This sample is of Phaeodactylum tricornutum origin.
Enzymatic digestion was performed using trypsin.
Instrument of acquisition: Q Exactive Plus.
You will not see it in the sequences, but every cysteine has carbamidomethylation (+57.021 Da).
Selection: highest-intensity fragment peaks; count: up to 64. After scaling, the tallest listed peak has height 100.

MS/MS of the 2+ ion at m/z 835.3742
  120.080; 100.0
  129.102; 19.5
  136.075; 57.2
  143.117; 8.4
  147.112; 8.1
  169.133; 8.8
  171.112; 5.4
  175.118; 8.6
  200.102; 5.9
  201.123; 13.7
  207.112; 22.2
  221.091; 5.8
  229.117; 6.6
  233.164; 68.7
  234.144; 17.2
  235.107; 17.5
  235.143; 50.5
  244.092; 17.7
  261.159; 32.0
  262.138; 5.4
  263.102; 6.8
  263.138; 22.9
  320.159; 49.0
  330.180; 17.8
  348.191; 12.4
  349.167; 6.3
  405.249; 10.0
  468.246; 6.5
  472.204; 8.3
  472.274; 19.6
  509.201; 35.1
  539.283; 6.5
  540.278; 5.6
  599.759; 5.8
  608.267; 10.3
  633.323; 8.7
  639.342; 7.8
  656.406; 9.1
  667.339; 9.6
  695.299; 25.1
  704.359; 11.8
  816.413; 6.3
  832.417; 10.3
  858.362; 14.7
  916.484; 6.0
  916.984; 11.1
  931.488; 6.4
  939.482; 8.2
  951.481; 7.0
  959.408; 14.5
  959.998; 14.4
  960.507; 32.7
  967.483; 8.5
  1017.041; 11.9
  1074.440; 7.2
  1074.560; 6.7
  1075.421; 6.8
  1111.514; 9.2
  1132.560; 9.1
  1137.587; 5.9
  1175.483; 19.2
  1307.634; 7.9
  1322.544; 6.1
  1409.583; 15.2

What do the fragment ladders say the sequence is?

Precursor m/z 835.3742, charge 2+, neutral mass 1668.734 Da.

y series, reading in from the C-terminus, initial value water plus a proton (19.018):
y1 147.112: +128.094 = K
y2 234.144: +87.032 = S
y3 349.167: +115.023 = D
y4 509.201: +160.034 = C(+57.02)
y5 608.267: +99.066 = V
y6 695.299: +87.032 = S
y7 858.362: +163.063 = Y
y8 959.408: +101.046 = T
y9 1074.440: +115.032 = D
y10 1175.483: +101.043 = T
y11 1322.544: +147.061 = F
y12 1409.583: +87.039 = S
From the last y ion up to MH+: 260.16 = a gap that could be F + L/I

b ions in order from the N-terminus, measured from a proton (1.007):
b2 261.159: +260.152 = a gap that could be F + L/I
b3 348.191: +87.032 = S

That gives (260.152 Da)SFTDTYSVCDSK; these steps do not settle the rest.

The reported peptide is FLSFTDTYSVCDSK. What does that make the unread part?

Gap 260.152 -> FL (260.152)
Total: 1668.734 Da calculated, 1668.734 Da from the precursor.

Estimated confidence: 99%
Annotated peaks: y1 at 147.112; y2 at 234.144; y3 at 349.167; y4 at 509.201; y5 at 608.267; y6 at 695.299; y7 at 858.362; y8 at 959.408; y9 at 1074.440; y10 at 1175.483; y11 at 1322.544; y12 at 1409.583; b2 at 261.159; b3 at 348.191; y1-H2O at 129.102; b3-H2O at 330.180; a2 at 233.164; internal LS at 201.123; internal SF-CO at 207.112; internal SF at 235.107; immonium F at 120.080; immonium Y at 136.075